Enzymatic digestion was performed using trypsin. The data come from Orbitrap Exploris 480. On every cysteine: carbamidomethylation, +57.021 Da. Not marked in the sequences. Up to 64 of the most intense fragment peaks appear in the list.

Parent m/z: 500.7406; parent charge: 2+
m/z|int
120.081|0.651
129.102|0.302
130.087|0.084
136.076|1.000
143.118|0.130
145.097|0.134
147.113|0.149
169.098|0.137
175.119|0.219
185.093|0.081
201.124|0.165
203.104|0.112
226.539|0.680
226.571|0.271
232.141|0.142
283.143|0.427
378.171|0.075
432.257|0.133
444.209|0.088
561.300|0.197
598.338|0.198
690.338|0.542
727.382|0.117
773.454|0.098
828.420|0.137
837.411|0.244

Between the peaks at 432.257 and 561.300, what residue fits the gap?
That is a gap of 129.043, so it matches glutamate (E) (residue mass 129.043).

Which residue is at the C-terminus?
Arginine, i.e. R.

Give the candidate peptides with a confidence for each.
YFEESLGR (99%)

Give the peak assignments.
120.081 (imm F); 136.076 (imm Y); 175.119 (y_1); 201.124 (SL internal); 232.141 (y_2); 283.143 (a_2); 432.257 (y_4); 561.300 (y_5); 690.338 (y_6); 837.411 (y_7)

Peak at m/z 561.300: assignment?
The signal at m/z 561.300 is annotated y_5: the last 5 residues (ESLGR), charge 1+.

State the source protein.
N-acetyltransferase domain-containing protein (FOMPIDRAFT_1164163, S8E7F2, Fomitopsis schrenkii), residues 98 to 105.

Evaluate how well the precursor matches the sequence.
Calculated m/z 500.7404 implies an error of +0.5 ppm.